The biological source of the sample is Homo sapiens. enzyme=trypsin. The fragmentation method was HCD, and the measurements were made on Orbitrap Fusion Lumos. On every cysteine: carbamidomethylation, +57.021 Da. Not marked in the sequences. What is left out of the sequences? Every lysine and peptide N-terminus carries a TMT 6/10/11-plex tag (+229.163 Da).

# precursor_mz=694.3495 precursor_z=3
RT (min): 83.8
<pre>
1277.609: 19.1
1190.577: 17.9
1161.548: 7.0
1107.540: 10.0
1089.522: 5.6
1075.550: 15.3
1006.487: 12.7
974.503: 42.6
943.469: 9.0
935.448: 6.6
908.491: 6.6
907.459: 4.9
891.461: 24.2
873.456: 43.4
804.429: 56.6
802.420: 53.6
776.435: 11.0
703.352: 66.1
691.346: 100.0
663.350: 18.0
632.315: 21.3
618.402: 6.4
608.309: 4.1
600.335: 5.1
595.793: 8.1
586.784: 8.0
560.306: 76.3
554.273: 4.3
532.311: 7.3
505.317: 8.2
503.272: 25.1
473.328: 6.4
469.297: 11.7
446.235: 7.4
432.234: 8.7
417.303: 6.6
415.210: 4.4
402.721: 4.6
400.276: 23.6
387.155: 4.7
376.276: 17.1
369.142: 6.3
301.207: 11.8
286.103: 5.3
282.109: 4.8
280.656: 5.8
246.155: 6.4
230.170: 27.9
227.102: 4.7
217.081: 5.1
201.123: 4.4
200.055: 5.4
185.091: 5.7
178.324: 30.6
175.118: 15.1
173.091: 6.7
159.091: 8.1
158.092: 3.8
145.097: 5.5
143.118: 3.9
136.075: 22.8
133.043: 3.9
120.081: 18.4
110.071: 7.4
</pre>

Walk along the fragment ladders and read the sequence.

The neutral mass is 2080.027 Da for the 3+ precursor at m/z 694.3495.

Start at 19.018 (water plus a proton) and follow the y series from the C-terminus:
y1 175.118: +156.100 = R
y2 246.155: +71.037 = A
y3 432.234: +186.079 = W
y4 503.272: +71.038 = A
y5 632.315: +129.043 = E
y6 703.352: +71.037 = A
y7 802.420: +99.068 = V
y8 873.456: +71.036 = A
y9 974.503: +101.047 = T
y10 1075.550: +101.047 = T
y11 1190.577: +115.027 = tentatively D
y12 1277.609: +87.032 = S
Delta (MH+ - last y): 803.42 = a gap, not read here

From the N-terminus, the b series, with one proton (1.007) as its origin:
b1 301.207: +300.200 = A with the terminal +229.16
b2 400.276: +99.069 = V
b3 560.306: +160.030 = C(+57.02)
b4 691.346: +131.040 = M
b5 804.429: +113.083 = L/I
b6 891.461: +87.032 = S
b7 1006.487: +115.026 = tentatively D
b8 1107.540: +101.053 = T

From these steps alone: AVCMLS(115.026 Da)TTAVAEAWAR. Read L as L or I.

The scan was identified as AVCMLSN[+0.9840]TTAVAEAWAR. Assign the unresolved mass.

N[+0.9840] accounts for the 115.026 gap (calc. 115.027).
Whole peptide: calculated 2080.028 Da, measured 2080.027.

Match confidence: near certain, 99%
Peak identities:
ion	m/z
imm C(cam)	133.04
internal TA-CO	145.10
y1-NH3	158.09
imm W	159.09
internal TA	173.09
y1	175.12
internal LS	201.12
internal N[+0.9840]T	217.08
cleaved tag	230.17
y2	246.16
b1	301.21
b2	400.28
y3-NH3	415.21
y3	432.23
y4	503.27
a3	532.31
b3	560.31
y11-H2O^2	586.78
y11^2	595.79
y5	632.32
a4	663.35
b4	691.35
y6	703.35
a5	776.44
y7	802.42
b5	804.43
y8	873.46
b6	891.46
y9	974.50
b7	1006.49
y10	1075.55
b8-H2O	1089.52
b8	1107.54
y11	1190.58
y12	1277.61